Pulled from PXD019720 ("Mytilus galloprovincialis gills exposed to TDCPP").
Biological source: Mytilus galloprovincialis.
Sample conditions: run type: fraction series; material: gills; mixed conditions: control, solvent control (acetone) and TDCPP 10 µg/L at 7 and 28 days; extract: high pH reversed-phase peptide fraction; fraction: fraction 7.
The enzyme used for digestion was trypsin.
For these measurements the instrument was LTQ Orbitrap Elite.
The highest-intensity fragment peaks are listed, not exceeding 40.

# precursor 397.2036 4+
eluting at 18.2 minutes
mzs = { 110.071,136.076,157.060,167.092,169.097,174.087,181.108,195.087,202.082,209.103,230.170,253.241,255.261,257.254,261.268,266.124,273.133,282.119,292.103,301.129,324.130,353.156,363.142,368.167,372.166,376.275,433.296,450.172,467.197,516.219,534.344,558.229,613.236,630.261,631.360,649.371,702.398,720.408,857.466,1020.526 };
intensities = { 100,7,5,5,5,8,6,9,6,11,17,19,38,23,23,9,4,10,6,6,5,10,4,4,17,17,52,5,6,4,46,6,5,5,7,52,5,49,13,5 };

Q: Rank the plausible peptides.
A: VNSGHAYHADTGK[TMT6plex]
Confidence: almost certain
Other candidates: none close

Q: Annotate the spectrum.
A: 376.275 is y1 | 433.296 is y2 | 534.344 is y3 | 649.371 is y4 | 720.408 is y5 | 857.466 is y6 | 1020.526 is y7 | 631.360 is y4-H2O | 702.398 is y5-H2O | 167.092 is GH-CO internal | 174.087 is NS-CO internal | 181.108 is HA-CO internal | 195.087 is GH internal | 202.082 is NS internal | 209.103 is HA internal | 266.124 is GHA internal | 273.133 is YH-CO internal | 282.119 is SGH internal | 301.129 is YH internal | 324.130 is HAD internal | 353.156 is SGHA internal | 372.166 is HAY internal | 110.071 is immonium H | 136.076 is immonium Y | 230.170 is tag ion